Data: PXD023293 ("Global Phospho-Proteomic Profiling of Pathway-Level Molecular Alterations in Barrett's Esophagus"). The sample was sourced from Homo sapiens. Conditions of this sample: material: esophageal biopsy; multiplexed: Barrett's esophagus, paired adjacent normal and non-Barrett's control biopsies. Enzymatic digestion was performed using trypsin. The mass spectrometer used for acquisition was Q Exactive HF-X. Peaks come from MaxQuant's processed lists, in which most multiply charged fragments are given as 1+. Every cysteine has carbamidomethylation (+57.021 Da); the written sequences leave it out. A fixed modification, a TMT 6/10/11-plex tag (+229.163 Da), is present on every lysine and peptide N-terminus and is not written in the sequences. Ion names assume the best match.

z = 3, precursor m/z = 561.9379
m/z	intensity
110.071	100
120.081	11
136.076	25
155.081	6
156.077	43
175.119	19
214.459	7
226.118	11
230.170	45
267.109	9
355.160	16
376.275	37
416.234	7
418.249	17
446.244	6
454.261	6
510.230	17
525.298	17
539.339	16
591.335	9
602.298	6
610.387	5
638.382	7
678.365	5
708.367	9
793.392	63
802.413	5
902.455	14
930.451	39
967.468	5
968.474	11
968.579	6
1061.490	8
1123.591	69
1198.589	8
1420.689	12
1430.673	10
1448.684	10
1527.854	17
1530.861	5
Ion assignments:
110.071: Imm-H
136.076: Imm-Y
155.081: int(PG)
156.077: y1
226.118: int(PGA)
230.170: intact tag
267.109: y2-18
355.160: int(PGAE)
418.249: b2
510.230: y5
678.365: b4
793.392: b5
902.455: a6
930.451: b6
1061.490: b7
ID: TSPYDHMLPGAEH, confident, 99%
Chemical formula: C71[13C]4H111N18[15N]O23S
Monoisotopic mass: 1682.7925 Da
Precursor error: -0.4 ppm
Bond coverage: 7 of 12
Protein's organism: Homo sapiens